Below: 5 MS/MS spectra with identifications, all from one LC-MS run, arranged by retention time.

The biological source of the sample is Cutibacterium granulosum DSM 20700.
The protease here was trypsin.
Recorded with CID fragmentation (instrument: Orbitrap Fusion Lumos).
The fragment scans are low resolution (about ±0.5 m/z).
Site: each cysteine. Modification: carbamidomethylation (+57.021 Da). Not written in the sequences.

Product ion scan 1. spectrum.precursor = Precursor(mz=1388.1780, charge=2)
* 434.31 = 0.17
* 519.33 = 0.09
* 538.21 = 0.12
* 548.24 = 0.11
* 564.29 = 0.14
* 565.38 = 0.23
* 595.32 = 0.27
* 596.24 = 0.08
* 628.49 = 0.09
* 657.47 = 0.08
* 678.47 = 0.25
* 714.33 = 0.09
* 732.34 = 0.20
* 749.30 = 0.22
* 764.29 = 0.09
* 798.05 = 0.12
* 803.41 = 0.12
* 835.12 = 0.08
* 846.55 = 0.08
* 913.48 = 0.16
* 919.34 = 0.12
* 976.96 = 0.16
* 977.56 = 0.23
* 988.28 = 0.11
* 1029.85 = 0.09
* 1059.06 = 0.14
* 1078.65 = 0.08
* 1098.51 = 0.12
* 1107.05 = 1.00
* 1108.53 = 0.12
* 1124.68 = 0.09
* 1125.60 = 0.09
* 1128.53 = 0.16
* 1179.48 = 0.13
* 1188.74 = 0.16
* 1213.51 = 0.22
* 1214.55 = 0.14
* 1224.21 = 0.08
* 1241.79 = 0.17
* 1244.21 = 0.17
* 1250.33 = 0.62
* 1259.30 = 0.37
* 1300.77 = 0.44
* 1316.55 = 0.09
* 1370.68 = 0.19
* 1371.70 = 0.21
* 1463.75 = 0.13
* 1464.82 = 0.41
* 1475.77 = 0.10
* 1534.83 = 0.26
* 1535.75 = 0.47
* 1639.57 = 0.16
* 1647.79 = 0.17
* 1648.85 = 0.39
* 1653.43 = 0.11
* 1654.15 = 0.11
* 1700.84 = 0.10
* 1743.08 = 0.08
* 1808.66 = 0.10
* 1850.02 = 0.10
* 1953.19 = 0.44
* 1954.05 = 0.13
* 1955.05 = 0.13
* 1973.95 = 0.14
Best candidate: EAEAYPGPSLIIAYSHCIAHGYDLK
ID confidence: 0.90
Measured neutral mass: 2774.341 Da
Marked peaks:
* 434.31 = 0.17 "?"
* 519.33 = 0.09 "?"
* 538.21 = 0.12 "y4+"
* 548.24 = 0.11 "?"
* 564.29 = 0.14 "b5+"
* 565.38 = 0.23 "?"
* 595.32 = 0.27 "y5+"
* 596.24 = 0.08 "y5+ 13C"
* 628.49 = 0.09 "?"
* 657.47 = 0.08 "?"
* 678.47 = 0.25 "?"
* 714.33 = 0.09 "y6-H2O+"
* 732.34 = 0.20 "y6+"
* 749.30 = 0.22 "?"
* 764.29 = 0.09 "?"
* 798.05 = 0.12 "?"
* 803.41 = 0.12 "y7+"
* 835.12 = 0.08 "?"
* 846.55 = 0.08 "?"
* 913.48 = 0.16 "?"
* 919.34 = 0.12 "?"
* 976.96 = 0.16 "?"
* 977.56 = 0.23 "?"
* 988.28 = 0.11 "?"
* 1029.85 = 0.09 "y18++"
* 1059.06 = 0.14 "?"
* 1078.65 = 0.08 "?"
* 1098.51 = 0.12 "?"
* 1107.05 = 1.00 "y20++"
* 1108.53 = 0.12 "?"
* 1124.68 = 0.09 "?"
* 1125.60 = 0.09 "?"
* 1128.53 = 0.16 "b11+"
* 1179.48 = 0.13 "?"
* 1188.74 = 0.16 "?"
* 1213.51 = 0.22 "y10+"
* 1214.55 = 0.14 "y10+ 13C"
* 1224.21 = 0.08 "?"
* 1241.79 = 0.17 "b12+"
* 1244.21 = 0.17 "?"
* 1250.33 = 0.62 "?"
* 1259.30 = 0.37 "?"
* 1300.77 = 0.44 "y11+"
* 1316.55 = 0.09 "?"
* 1370.68 = 0.19 "?"
* 1371.70 = 0.21 "?"
* 1463.75 = 0.13 "y12+"
* 1464.82 = 0.41 "?"
* 1475.77 = 0.10 "b14+"
* 1534.83 = 0.26 "y13+"
* 1535.75 = 0.47 "?"
* 1639.57 = 0.16 "?"
* 1647.79 = 0.17 "y14+"
* 1648.85 = 0.39 "?"
* 1653.43 = 0.11 "?"
* 1654.15 = 0.11 "?"
* 1700.84 = 0.10 "?"
* 1743.08 = 0.08 "?"
* 1808.66 = 0.10 "?"
* 1850.02 = 0.10 "?"
* 1953.19 = 0.44 "?"
* 1954.05 = 0.13 "?"
* 1955.05 = 0.13 "?"
* 1973.95 = 0.14 "?"

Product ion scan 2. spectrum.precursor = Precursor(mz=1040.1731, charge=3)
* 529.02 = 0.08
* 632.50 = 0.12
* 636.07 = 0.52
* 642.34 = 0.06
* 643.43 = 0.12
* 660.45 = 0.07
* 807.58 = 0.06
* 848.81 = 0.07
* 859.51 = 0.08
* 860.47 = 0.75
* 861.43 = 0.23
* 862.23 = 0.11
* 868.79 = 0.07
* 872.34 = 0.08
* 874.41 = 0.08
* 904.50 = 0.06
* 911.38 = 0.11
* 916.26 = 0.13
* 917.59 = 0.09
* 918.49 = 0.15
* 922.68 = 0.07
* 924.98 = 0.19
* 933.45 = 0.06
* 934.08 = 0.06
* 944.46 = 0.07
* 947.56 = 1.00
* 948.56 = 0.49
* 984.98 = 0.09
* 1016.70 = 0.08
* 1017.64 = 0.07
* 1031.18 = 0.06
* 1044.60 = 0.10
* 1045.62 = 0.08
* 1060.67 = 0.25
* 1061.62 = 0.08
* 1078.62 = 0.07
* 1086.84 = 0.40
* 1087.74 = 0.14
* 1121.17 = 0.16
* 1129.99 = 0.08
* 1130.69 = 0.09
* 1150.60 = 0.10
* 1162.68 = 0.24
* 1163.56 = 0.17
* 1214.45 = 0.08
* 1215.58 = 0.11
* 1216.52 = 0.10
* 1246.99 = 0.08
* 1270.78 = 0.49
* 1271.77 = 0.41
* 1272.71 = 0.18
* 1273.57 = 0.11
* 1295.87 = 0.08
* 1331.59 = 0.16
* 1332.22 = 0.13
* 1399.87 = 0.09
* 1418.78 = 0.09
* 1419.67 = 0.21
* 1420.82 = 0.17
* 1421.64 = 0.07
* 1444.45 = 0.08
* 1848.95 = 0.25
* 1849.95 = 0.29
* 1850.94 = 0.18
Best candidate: GVTSIAYETVEMDDHSLPLLSPMSEIAGR
ID confidence: 0.90
Source protein: Alanine dehydrogenase (H641_02918, U1F0M3)
Location: 111-139
Measured neutral mass: 3117.497 Da
Marked peaks:
* 529.02 = 0.08 "?"
* 632.50 = 0.12 "y6+"
* 636.07 = 0.52 "y12++"
* 642.34 = 0.06 "?"
* 643.43 = 0.12 "?"
* 660.45 = 0.07 "?"
* 807.58 = 0.06 "?"
* 848.81 = 0.07 "?"
* 859.51 = 0.08 "b16-H2O++"
* 860.47 = 0.75 "y8+"
* 861.43 = 0.23 "y8+ 13C"
* 862.23 = 0.11 "?"
* 868.79 = 0.07 "b16++"
* 872.34 = 0.08 "?"
* 874.41 = 0.08 "?"
* 904.50 = 0.06 "b9-H2O+"
* 911.38 = 0.11 "?"
* 916.26 = 0.13 "b17-H2O++"
* 917.59 = 0.09 "?"
* 918.49 = 0.15 "?"
* 922.68 = 0.07 "b9+"
* 924.98 = 0.19 "b17++"
* 933.45 = 0.06 "?"
* 934.08 = 0.06 "?"
* 944.46 = 0.07 "?"
* 947.56 = 1.00 "y9+"
* 948.56 = 0.49 "y9+ 13C"
* 984.98 = 0.09 "y18++"
* 1016.70 = 0.08 "?"
* 1017.64 = 0.07 "?"
* 1031.18 = 0.06 "?"
* 1044.60 = 0.10 "?"
* 1045.62 = 0.08 "?"
* 1060.67 = 0.25 "y10+"
* 1061.62 = 0.08 "y10+ 13C"
* 1078.62 = 0.07 "?"
* 1086.84 = 0.40 "b20++"
* 1087.74 = 0.14 "?"
* 1121.17 = 0.16 "b21-H2O++"
* 1129.99 = 0.08 "b21++"
* 1130.69 = 0.09 "?"
* 1150.60 = 0.10 "b11+"
* 1162.68 = 0.24 "?"
* 1163.56 = 0.17 "?"
* 1214.45 = 0.08 "y22++"
* 1215.58 = 0.11 "?"
* 1216.52 = 0.10 "?"
* 1246.99 = 0.08 "?"
* 1270.78 = 0.49 "y12+"
* 1271.77 = 0.41 "y12+ 13C"
* 1272.71 = 0.18 "?"
* 1273.57 = 0.11 "?"
* 1295.87 = 0.08 "y23++"
* 1331.59 = 0.16 "y24++"
* 1332.22 = 0.13 "?"
* 1399.87 = 0.09 "b26-H2O++"
* 1418.78 = 0.09 "?"
* 1419.67 = 0.21 "?"
* 1420.82 = 0.17 "?"
* 1421.64 = 0.07 "?"
* 1444.45 = 0.08 "b27++"
* 1848.95 = 0.25 "b17+"
* 1849.95 = 0.29 "b17+ 13C"
* 1850.94 = 0.18 "?"

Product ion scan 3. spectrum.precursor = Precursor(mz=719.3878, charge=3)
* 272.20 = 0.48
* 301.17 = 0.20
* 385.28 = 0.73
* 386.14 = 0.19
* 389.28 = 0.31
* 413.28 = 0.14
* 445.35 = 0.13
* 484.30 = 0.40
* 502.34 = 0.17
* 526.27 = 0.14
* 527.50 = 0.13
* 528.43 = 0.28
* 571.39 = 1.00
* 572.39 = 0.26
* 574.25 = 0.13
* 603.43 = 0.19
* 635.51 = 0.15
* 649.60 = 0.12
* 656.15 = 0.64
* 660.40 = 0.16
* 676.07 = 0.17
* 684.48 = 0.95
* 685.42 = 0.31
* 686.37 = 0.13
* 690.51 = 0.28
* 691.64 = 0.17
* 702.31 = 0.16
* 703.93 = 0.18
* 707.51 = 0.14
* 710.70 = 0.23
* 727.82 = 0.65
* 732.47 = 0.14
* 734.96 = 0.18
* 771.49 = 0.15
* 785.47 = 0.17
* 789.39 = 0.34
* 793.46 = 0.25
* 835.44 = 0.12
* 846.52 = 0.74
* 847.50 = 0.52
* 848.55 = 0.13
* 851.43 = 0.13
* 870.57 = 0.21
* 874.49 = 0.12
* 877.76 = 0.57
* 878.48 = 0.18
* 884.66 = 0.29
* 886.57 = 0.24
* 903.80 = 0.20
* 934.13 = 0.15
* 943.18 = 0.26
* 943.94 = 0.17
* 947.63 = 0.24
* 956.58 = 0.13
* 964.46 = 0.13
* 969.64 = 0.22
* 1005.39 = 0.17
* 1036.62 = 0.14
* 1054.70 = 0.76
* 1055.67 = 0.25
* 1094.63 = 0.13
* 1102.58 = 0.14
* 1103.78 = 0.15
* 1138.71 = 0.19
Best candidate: IGDVADLADVTDSSILSVIPR
ID confidence: 0.90
Source protein: Chain length determinant protein (L860_05700, A0A9X5R0V8)
Location: 188-208
Measured neutral mass: 2155.142 Da
Marked peaks:
* 272.20 = 0.48 "y2+"
* 301.17 = 0.20 "?"
* 385.28 = 0.73 "y3+ or b4+"
* 386.14 = 0.19 "?"
* 389.28 = 0.31 "?"
* 413.28 = 0.14 "?"
* 445.35 = 0.13 "?"
* 484.30 = 0.40 "y4+"
* 502.34 = 0.17 "?"
* 526.27 = 0.14 "?"
* 527.50 = 0.13 "?"
* 528.43 = 0.28 "?"
* 571.39 = 1.00 "y5+"
* 572.39 = 0.26 "y5+ 13C"
* 574.25 = 0.13 "?"
* 603.43 = 0.19 "?"
* 635.51 = 0.15 "?"
* 649.60 = 0.12 "?"
* 656.15 = 0.64 "?"
* 660.40 = 0.16 "?"
* 676.07 = 0.17 "?"
* 684.48 = 0.95 "y6+"
* 685.42 = 0.31 "y6+ 13C"
* 686.37 = 0.13 "?"
* 690.51 = 0.28 "?"
* 691.64 = 0.17 "?"
* 702.31 = 0.16 "?"
* 703.93 = 0.18 "?"
* 707.51 = 0.14 "?"
* 710.70 = 0.23 "?"
* 727.82 = 0.65 "?"
* 732.47 = 0.14 "?"
* 734.96 = 0.18 "?"
* 771.49 = 0.15 "?"
* 785.47 = 0.17 "?"
* 789.39 = 0.34 "?"
* 793.46 = 0.25 "y15++ or b16++"
* 835.44 = 0.12 "?"
* 846.52 = 0.74 "?"
* 847.50 = 0.52 "?"
* 848.55 = 0.13 "?"
* 851.43 = 0.13 "?"
* 870.57 = 0.21 "b9+"
* 874.49 = 0.12 "?"
* 877.76 = 0.57 "b18-H2O++ or y17-H2O++"
* 878.48 = 0.18 "?"
* 884.66 = 0.29 "y8+"
* 886.57 = 0.24 "y17++ or b18++"
* 903.80 = 0.20 "?"
* 934.13 = 0.15 "b19-H2O++"
* 943.18 = 0.26 "b19++"
* 943.94 = 0.17 "?"
* 947.63 = 0.24 "?"
* 956.58 = 0.13 "?"
* 964.46 = 0.13 "?"
* 969.64 = 0.22 "b10+"
* 1005.39 = 0.17 "?"
* 1036.62 = 0.14 "?"
* 1054.70 = 0.76 "?"
* 1055.67 = 0.25 "?"
* 1094.63 = 0.13 "?"
* 1102.58 = 0.14 "?"
* 1103.78 = 0.15 "?"
* 1138.71 = 0.19 "?"

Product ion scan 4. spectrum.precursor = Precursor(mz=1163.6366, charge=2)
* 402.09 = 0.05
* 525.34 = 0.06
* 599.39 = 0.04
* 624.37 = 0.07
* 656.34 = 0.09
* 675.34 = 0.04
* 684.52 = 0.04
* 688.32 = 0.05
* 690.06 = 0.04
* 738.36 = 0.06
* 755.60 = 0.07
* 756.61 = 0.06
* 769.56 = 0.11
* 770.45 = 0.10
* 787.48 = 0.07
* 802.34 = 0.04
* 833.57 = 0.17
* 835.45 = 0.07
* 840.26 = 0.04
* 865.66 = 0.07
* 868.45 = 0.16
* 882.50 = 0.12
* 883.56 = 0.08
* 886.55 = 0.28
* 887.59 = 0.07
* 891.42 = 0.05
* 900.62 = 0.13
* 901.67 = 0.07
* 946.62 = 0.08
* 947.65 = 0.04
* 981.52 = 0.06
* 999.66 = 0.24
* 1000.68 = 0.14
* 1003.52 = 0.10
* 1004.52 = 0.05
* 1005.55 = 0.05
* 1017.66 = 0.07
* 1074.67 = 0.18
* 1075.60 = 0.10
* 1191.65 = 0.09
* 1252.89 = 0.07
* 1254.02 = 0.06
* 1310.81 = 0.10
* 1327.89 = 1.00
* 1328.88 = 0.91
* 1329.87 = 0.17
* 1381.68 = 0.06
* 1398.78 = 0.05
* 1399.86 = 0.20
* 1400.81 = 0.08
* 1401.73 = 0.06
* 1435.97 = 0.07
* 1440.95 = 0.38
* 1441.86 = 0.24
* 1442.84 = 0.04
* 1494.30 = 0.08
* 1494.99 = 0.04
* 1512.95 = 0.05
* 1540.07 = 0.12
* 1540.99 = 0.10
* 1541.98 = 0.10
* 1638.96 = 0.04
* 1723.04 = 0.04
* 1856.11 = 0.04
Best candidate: MLSAVDAVVLPGVGALGTAMANLR
ID confidence: 0.90
Source protein: Imidazole glycerol phosphate synthase subunit HisH (hisH, A0A9X5LUY4)
Location: 41-64
Measured neutral mass: 2325.259 Da
Marked peaks:
* 402.09 = 0.05 "?"
* 525.34 = 0.06 "?"
* 599.39 = 0.04 "b6-H2O+"
* 624.37 = 0.07 "?"
* 656.34 = 0.09 "?"
* 675.34 = 0.04 "y6+"
* 684.52 = 0.04 "?"
* 688.32 = 0.05 "b7+"
* 690.06 = 0.04 "?"
* 738.36 = 0.06 "?"
* 755.60 = 0.07 "?"
* 756.61 = 0.06 "?"
* 769.56 = 0.11 "b8-H2O+"
* 770.45 = 0.10 "?"
* 787.48 = 0.07 "b8+"
* 802.34 = 0.04 "?"
* 833.57 = 0.17 "y8+"
* 835.45 = 0.07 "?"
* 840.26 = 0.04 "?"
* 865.66 = 0.07 "?"
* 868.45 = 0.16 "b9-H2O+"
* 882.50 = 0.12 "?"
* 883.56 = 0.08 "?"
* 886.55 = 0.28 "b9+"
* 887.59 = 0.07 "b9+ 13C"
* 891.42 = 0.05 "?"
* 900.62 = 0.13 "?"
* 901.67 = 0.07 "?"
* 946.62 = 0.08 "y9+"
* 947.65 = 0.04 "y9+ 13C"
* 981.52 = 0.06 "b10-H2O+"
* 999.66 = 0.24 "b10+"
* 1000.68 = 0.14 "?"
* 1003.52 = 0.10 "?"
* 1004.52 = 0.05 "?"
* 1005.55 = 0.05 "?"
* 1017.66 = 0.07 "y10+"
* 1074.67 = 0.18 "y11+"
* 1075.60 = 0.10 "y11+ 13C"
* 1191.65 = 0.09 "?"
* 1252.89 = 0.07 "b13+"
* 1254.02 = 0.06 "b13+ 13C"
* 1310.81 = 0.10 "y14-NH3+"
* 1327.89 = 1.00 "y14+"
* 1328.88 = 0.91 "y14+ 13C"
* 1329.87 = 0.17 "?"
* 1381.68 = 0.06 "?"
* 1398.78 = 0.05 "?"
* 1399.86 = 0.20 "?"
* 1400.81 = 0.08 "?"
* 1401.73 = 0.06 "?"
* 1435.97 = 0.07 "?"
* 1440.95 = 0.38 "y15+"
* 1441.86 = 0.24 "y15+ 13C"
* 1442.84 = 0.04 "?"
* 1494.30 = 0.08 "?"
* 1494.99 = 0.04 "?"
* 1512.95 = 0.05 "?"
* 1540.07 = 0.12 "y16+"
* 1540.99 = 0.10 "y16+ 13C"
* 1541.98 = 0.10 "?"
* 1638.96 = 0.04 "y17+"
* 1723.04 = 0.04 "b19+"
* 1856.11 = 0.04 "?"

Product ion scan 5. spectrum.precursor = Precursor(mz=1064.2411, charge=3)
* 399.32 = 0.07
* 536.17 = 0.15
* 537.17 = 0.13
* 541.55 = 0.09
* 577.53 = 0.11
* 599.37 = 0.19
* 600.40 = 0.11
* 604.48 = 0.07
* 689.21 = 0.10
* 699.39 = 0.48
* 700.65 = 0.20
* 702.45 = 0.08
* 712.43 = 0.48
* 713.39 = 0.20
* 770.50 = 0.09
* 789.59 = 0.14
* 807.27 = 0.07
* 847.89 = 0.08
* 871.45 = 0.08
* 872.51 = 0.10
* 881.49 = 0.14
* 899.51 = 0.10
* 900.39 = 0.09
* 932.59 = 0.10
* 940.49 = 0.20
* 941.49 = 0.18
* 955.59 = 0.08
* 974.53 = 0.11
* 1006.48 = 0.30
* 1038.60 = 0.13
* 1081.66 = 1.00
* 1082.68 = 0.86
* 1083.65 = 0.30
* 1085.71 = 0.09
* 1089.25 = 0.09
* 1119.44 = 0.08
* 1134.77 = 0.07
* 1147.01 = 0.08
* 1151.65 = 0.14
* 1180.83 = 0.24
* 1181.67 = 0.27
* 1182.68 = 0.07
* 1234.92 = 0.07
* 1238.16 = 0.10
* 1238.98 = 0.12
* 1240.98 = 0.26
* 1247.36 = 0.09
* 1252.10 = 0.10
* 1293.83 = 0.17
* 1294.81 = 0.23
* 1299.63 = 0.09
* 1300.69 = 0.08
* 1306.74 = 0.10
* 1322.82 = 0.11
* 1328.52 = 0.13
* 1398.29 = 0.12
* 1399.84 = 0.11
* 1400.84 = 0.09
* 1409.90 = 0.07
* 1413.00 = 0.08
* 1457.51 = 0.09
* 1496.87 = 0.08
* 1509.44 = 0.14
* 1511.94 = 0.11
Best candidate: ELVAWLPTQLGLSSDSTVIVPITAYPTYR
ID confidence: 0.90
Measured neutral mass: 3189.701 Da
Marked peaks:
* 399.32 = 0.07 "?"
* 536.17 = 0.15 "?"
* 537.17 = 0.13 "?"
* 541.55 = 0.09 "y9++"
* 577.53 = 0.11 "?"
* 599.37 = 0.19 "b5+"
* 600.40 = 0.11 "?"
* 604.48 = 0.07 "?"
* 689.21 = 0.10 "?"
* 699.39 = 0.48 "y5+"
* 700.65 = 0.20 "?"
* 702.45 = 0.08 "?"
* 712.43 = 0.48 "b6+"
* 713.39 = 0.20 "b6+ 13C"
* 770.50 = 0.09 "y6+"
* 789.59 = 0.14 "?"
* 807.27 = 0.07 "?"
* 847.89 = 0.08 "?"
* 871.45 = 0.08 "y7+"
* 872.51 = 0.10 "?"
* 881.49 = 0.14 "?"
* 899.51 = 0.10 "?"
* 900.39 = 0.09 "?"
* 932.59 = 0.10 "?"
* 940.49 = 0.20 "b18-H2O++"
* 941.49 = 0.18 "?"
* 955.59 = 0.08 "?"
* 974.53 = 0.11 "?"
* 1006.48 = 0.30 "b19++"
* 1038.60 = 0.13 "b9+"
* 1081.66 = 1.00 "y9+"
* 1082.68 = 0.86 "y9+ 13C"
* 1083.65 = 0.30 "?"
* 1085.71 = 0.09 "?"
* 1089.25 = 0.09 "?"
* 1119.44 = 0.08 "?"
* 1134.77 = 0.07 "b10-NH3+"
* 1147.01 = 0.08 "?"
* 1151.65 = 0.14 "b10+"
* 1180.83 = 0.24 "?"
* 1181.67 = 0.27 "?"
* 1182.68 = 0.07 "?"
* 1234.92 = 0.07 "?"
* 1238.16 = 0.10 "?"
* 1238.98 = 0.12 "?"
* 1240.98 = 0.26 "?"
* 1247.36 = 0.09 "?"
* 1252.10 = 0.10 "?"
* 1293.83 = 0.17 "y11+ or a12+"
* 1294.81 = 0.23 "?"
* 1299.63 = 0.09 "?"
* 1300.69 = 0.08 "?"
* 1306.74 = 0.10 "?"
* 1322.82 = 0.11 "?"
* 1328.52 = 0.13 "b25++"
* 1398.29 = 0.12 "?"
* 1399.84 = 0.11 "?"
* 1400.84 = 0.09 "?"
* 1409.90 = 0.07 "?"
* 1413.00 = 0.08 "?"
* 1457.51 = 0.09 "?"
* 1496.87 = 0.08 "?"
* 1509.44 = 0.14 "?"
* 1511.94 = 0.11 "?"